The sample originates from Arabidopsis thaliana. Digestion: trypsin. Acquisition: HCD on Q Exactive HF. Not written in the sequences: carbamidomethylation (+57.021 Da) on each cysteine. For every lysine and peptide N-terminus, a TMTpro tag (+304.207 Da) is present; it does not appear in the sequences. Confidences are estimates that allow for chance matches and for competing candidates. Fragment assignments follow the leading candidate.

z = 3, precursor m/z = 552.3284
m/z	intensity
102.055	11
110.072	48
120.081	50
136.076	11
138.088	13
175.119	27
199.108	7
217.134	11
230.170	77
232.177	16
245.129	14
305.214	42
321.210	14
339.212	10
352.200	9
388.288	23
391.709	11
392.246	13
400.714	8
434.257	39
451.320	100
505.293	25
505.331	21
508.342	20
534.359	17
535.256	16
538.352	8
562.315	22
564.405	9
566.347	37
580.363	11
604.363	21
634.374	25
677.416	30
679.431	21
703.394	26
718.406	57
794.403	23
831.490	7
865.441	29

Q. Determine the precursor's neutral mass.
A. That works out to 1653.963 Da: (m/z − 1.00728) × 3.

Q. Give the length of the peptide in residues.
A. The peptide is 9 residues long.

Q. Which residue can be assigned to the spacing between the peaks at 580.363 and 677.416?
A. Between the peaks lies a gap of 97.053, matching proline (P), for which the residue mass is 97.053.

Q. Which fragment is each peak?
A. y1 (451.320); b4 (718.406); immonium F (120.081); tag ion (305.214); b1 (434.257); y3 (677.416); b2 (505.293); b3 (604.363); immonium E (102.055); y2 (580.363); y3++ (339.212); b5 (831.490)

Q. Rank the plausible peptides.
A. EAVNIFPEK
Chance of being right: 99%
Other contenders: none
Apparently also in the isolation window: SIECAIIDK [z=3] - b2 (505.331); y2 (566.347); b3 (634.374); y3 (679.431); b4 (794.403); b5 (865.441)